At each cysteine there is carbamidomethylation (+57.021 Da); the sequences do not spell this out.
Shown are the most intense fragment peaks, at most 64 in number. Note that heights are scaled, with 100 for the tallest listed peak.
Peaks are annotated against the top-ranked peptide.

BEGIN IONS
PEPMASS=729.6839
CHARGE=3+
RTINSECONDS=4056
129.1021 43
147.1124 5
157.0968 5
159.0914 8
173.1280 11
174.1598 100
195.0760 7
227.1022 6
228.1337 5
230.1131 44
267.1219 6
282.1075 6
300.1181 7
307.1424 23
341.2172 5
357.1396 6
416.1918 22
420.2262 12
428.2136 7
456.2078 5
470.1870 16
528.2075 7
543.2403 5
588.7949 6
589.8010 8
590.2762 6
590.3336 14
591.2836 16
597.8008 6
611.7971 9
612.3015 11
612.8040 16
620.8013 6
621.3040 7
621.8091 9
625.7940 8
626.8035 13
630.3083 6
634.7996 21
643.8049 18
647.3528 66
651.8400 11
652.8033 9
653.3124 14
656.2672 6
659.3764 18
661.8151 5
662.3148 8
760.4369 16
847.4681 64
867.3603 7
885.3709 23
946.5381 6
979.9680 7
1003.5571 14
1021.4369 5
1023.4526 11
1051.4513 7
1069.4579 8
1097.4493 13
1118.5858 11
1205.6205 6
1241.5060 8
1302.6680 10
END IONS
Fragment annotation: 129.1021: y1-H2O | 147.1124: y1 | 157.0968: int GV | 159.0914: immonium W | 227.1022: int PE | 228.1337: int IGG | 230.1131: b2 | 282.1075: int PSN(deam)-H2O | 300.1181: int PSN(deam) | 307.1424: y2 | 341.2172: int IGGL | 357.1396: int PSN(deam)G | 416.1918: b3 | 420.2262: y3 | 456.2078: int PSN(deam)GV | 470.1870: int PEDQ | 528.2075: int WPED | 543.2403: int PSN(deam)GVS | 590.3336: y5 | 591.2836: y17 3+ | 647.3528: y6 | 651.8400: y13 2+ | 653.3124: y18 3+ | 760.4369: y7 | 847.4681: y8 | 867.3603: b7-H2O | 885.3709: b7 | 946.5381: y9 | 1003.5571: y10 | 1051.4513: b9-H2O | 1069.4579: b9 | 1118.5858: y11 | 1205.6205: y12 | 1241.5060: b11 | 1302.6680: y13
Putative peptide: TQWPEDQPSN(deam)GVSIGGLLCK, 99%
Modified residues: deamidation on N10 | Elemental formula: C94H147N25O33S | Calculated mass: 2186.0314 Da | Precursor error: -0.7 ppm | Bonds covered: 14 of 19 | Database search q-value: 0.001 | Organism: Candida albicans | Residues the ladder does not order: T1-Q2, P4-Q7, G16-L17

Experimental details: The sample was prepared from Candida albicans. Recorded for this sample: strain: SC5314; material: biofilm-derived extracellular vesicles; medium: RPMI 1640 with HEPES; time: 48 h biofilm growth. The protease used was trypsin. Spectra from Q Exactive HF.